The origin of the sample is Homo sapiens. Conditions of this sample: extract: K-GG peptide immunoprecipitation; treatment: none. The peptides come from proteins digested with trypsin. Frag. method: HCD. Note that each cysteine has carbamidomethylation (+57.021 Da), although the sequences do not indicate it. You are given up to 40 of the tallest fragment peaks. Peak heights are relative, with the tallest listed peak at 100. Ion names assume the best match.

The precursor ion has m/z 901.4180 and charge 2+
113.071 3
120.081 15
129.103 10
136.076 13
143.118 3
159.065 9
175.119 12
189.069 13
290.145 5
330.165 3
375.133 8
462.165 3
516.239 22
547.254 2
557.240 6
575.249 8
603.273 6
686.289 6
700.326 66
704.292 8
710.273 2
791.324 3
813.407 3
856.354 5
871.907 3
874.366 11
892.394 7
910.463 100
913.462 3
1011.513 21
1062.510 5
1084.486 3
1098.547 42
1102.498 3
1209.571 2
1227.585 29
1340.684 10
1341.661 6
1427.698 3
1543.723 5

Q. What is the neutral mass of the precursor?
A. It is 1800.821 Da, since (m/z − 1.00728) × 2 gives that value.

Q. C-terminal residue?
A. R, that is, arginine.

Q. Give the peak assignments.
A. 910.463 is y8, 700.326 is y6, 1098.547 is y10, 1227.585 is y11, 516.239 is y4, 1011.513 is y9, 189.069 is b2, 175.119 is y1, 874.366 is b9-H2O, 575.249 is b6, 375.133 is b4, 704.292 is b7, 557.240 is b6-H2O, 603.273 is y5, 290.145 is y2, 462.165 is b5, 330.165 is internal SLE, 813.407 is y7, 791.324 is b8, 1427.698 is y13, 547.254 is a6, 1209.571 is y11-H2O

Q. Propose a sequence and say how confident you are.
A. GMADSLESTPLPSPEDR - very high

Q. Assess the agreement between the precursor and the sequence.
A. The deviation from the calculated m/z of 901.4173 is +0.8 ppm.